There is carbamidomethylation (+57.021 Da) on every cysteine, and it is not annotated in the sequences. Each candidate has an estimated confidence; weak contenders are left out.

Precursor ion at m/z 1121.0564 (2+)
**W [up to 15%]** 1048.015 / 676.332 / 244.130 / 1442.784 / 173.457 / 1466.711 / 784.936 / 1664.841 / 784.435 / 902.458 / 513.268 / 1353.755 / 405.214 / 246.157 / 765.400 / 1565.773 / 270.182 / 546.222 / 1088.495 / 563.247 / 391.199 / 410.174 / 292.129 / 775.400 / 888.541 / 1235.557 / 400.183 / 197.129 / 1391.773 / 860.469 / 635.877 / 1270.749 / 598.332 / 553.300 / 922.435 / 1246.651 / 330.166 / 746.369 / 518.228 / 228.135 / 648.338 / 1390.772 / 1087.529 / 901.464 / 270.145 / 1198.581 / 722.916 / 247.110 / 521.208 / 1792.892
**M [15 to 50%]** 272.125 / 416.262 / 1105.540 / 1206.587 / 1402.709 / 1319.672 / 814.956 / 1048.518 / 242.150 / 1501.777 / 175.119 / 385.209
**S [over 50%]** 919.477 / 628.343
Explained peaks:
175.119 y1+
246.157 y2+
416.262 y4+
628.343 y6+
765.400 y7+
919.477 y9+
1048.518 y10+
1105.540 y11+
1206.587 y12+
1319.672 y13+
1466.711 y14+
1565.773 y15+
272.125 b3+
385.209 b4+
513.268 b5+
676.332 b6+
775.400 b7+
922.435 b8+
901.464 y9-H2O+
902.458 y9-NH3+
1087.529 y11-H2O+
1402.709 y14-CH4SO+
1501.777 y15-CH4SO+
1664.841 y16-CH4SO+
1792.892 y17-CH4SO+
244.130 a3+
648.338 a6+
242.150 IQ internal
247.110 VM[+15.9949] internal
270.182 GVI internal
292.129 QY internal
391.199 QYV internal
405.214 IQY internal
410.174 YVM[+15.9949] internal
Top hit: DGVIQYVM[+15.9949]LTGEPGHPDAVAR
P(correct): 0.99
Alternatives: none
Formula: C97H153N27O32S; Error: +3.9 ppm; Cleavages seen: 15 of 20; From protein: D-galactose/methyl-galactoside binding periplasmic protein MglB (mglB, D5RD12); Location: 173-193; Observed mass: 2240.098 Da; Stretches of unproven order: D1-V3, P13-G14, P16-D17, A18-V19

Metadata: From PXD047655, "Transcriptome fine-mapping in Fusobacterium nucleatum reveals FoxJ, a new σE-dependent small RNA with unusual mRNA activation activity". The material is from Fusobacterium nucleatum subsp. nucleatum ATCC 23726. Conditions of this sample: strain: ATCC 23726; material: cells; genome: NZ_CP028109.1. Cleaved with trypsin. Precursors were fragmented using HCD; instrument: Orbitrap Fusion.